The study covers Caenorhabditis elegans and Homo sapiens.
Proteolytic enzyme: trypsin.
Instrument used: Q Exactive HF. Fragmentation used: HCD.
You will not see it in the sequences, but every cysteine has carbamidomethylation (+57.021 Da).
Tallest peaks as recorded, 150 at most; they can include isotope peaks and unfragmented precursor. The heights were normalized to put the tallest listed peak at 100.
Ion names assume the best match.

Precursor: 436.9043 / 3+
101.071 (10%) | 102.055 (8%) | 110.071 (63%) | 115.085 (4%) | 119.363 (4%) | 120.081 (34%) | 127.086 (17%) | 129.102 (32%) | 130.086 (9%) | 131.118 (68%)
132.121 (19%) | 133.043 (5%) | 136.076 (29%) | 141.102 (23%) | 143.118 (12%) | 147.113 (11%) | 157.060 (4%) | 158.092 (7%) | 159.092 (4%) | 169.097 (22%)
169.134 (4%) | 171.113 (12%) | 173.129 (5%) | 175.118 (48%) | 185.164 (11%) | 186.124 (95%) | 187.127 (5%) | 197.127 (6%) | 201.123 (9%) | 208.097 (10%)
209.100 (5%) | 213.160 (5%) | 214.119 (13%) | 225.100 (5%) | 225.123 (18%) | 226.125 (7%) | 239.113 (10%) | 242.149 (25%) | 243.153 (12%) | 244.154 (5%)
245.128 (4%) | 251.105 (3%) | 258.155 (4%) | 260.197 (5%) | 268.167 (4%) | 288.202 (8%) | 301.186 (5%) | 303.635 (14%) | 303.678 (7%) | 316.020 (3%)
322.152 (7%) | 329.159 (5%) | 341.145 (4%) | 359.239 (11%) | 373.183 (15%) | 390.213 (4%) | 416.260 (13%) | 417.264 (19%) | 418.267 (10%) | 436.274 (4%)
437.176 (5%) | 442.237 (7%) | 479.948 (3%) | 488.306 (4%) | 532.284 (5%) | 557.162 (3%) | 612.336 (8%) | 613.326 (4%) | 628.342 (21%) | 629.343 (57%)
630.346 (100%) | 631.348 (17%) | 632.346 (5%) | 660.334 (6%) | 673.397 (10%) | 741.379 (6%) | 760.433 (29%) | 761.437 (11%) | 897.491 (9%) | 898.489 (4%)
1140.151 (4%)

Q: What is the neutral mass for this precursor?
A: 1307.691 Da, which is the difference m/z − 1.00728 multiplied by 3.

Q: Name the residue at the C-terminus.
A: That is arginine (R).

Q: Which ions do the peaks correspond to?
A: 110.071 is imm(H), 158.092 is y1-NH3, 175.118 is y1, 186.124 is a2, 187.127 is a2 isotope, 214.119 is b2, 288.202 is y2, 359.239 is y3, 673.397 is y6, 760.433 is y7, 761.437 is y7 isotope, 897.491 is y8, 898.489 is y8 isotope

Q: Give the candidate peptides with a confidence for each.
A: NVPTHSSNLAIR, probability 99%

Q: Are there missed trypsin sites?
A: No site was missed.